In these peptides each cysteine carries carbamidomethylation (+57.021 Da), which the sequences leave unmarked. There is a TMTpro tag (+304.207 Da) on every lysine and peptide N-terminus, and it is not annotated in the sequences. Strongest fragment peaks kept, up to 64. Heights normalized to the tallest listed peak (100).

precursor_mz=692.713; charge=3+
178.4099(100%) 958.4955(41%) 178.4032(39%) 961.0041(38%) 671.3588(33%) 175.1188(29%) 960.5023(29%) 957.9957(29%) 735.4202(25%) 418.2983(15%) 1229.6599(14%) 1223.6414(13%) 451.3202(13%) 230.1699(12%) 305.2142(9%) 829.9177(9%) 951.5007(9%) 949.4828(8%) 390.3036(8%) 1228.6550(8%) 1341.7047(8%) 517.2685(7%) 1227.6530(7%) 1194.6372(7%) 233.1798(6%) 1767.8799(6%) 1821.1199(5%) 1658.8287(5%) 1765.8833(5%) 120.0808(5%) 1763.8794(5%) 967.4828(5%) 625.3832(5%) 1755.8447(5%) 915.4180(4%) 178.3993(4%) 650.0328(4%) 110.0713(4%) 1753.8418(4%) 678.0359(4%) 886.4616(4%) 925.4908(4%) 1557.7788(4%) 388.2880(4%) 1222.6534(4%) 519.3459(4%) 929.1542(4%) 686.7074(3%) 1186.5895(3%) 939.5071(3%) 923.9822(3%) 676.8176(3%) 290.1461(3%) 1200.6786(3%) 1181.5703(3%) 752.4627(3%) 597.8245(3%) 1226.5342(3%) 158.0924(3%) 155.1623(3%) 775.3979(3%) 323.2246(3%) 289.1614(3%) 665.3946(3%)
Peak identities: y1 +R at 175.1188; y2 +D at 290.1461; y8 at 1194.6372; y8^2+ at 597.8245; y9 +F at 1341.7047; y9^2+ at 671.3588; y11 +TD at 1557.7788; y12 +T at 1658.8287; y12^2+ at 829.9177; b1 +L at 418.2983; b2 +T at 519.3459; b4 +TD at 735.4202; b6 +FG at 939.5071; b12^2+ at 951.5007; y1-NH3 at 158.0924; a1 at 390.3036; prec-H2O^3+ at 686.7074; Imm-F at 120.0808; cleaved tag at 305.2142
Peptide: LTTDFGNAEKTDR
Confidence: very high, 99%
PTMs: only the fixed ones; Explained intensity: 28%; Protein match: Transferrin receptor protein 1 (TFRC, P02786); Location: 656-668

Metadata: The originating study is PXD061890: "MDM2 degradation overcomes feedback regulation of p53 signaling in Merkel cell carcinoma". Biological source: Homo sapiens. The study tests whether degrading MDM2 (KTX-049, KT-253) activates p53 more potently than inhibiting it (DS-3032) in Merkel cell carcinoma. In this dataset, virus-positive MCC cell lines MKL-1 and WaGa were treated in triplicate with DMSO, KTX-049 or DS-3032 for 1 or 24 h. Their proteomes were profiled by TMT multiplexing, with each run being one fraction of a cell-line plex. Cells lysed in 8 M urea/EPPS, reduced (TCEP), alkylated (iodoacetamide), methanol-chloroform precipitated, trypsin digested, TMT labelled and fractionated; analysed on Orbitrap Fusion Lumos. Enzyme used for proteolysis: trypsin. MS instrument: Orbitrap Fusion Lumos | fragmentation: HCD.